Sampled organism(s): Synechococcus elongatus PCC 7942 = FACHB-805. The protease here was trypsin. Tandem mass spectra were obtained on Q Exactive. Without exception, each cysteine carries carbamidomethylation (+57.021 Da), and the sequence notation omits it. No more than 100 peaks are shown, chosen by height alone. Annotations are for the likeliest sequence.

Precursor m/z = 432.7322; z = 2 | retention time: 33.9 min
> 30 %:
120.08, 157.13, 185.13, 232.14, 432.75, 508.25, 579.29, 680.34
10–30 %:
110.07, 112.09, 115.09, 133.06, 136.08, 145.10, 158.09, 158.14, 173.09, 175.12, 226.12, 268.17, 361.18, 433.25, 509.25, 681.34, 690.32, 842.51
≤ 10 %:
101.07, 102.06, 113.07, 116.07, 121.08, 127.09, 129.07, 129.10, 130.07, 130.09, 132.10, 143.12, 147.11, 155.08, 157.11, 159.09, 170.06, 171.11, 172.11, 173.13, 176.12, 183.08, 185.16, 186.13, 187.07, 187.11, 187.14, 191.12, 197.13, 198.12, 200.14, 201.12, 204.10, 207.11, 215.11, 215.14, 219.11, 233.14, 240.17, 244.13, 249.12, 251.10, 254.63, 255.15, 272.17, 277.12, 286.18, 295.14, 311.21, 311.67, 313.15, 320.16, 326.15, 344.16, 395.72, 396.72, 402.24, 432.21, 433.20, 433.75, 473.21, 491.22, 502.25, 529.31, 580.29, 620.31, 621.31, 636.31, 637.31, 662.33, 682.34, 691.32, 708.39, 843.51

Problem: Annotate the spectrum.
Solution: y1 175.12 | y2 232.14 | y3 361.18 | y4 508.25 | y4(2+) 254.63 | y5 579.29 | y6 680.34 | b2 185.13 | b3 286.18 | y1-H2O 157.11 | y1-NH3 158.09 | y2-NH3 215.11 | y3-NH3 344.16 | y4-NH3 491.22 | y6-H2O 662.33 | b3-H2O 268.17 | a2 157.13 | internal TA-CO 145.10 | internal TA-H2O 155.08 | internal TA 173.09 | internal EG 187.07 | internal LT-CO 187.14 | internal AF-CO 191.12 | internal LT-H2O 197.13 | internal LT 215.14 | internal AF 219.11 | internal FE-CO 249.12 | internal FE 277.12 | internal TAF 320.16 | imm E 102.06 | imm R-NH3 112.09 | imm F 120.08 | imm F+i 121.08 | a2+i 158.14 | y1+i 176.12 | b2+i 186.13 | y2+i 233.14 | y4+i 509.25 | y5+i 580.29 | y6+i 681.34 | y6+2i 682.34

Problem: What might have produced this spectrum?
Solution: ALTAFEGR, 0.99

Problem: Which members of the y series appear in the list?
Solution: y1, y2, y3, y4, y5 and y6.

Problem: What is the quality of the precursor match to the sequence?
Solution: Using the theoretical m/z of 432.7323, one obtains an error of -0.3 ppm.

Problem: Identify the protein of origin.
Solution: Mg-protoporphyrin IX chelatase (Synpcc7942_0583, Q31QQ4), residues 300 to 307.

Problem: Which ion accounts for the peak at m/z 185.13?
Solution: m/z 185.13 corresponds to b2, i.e. the first 2 residues (AL), charge 1+.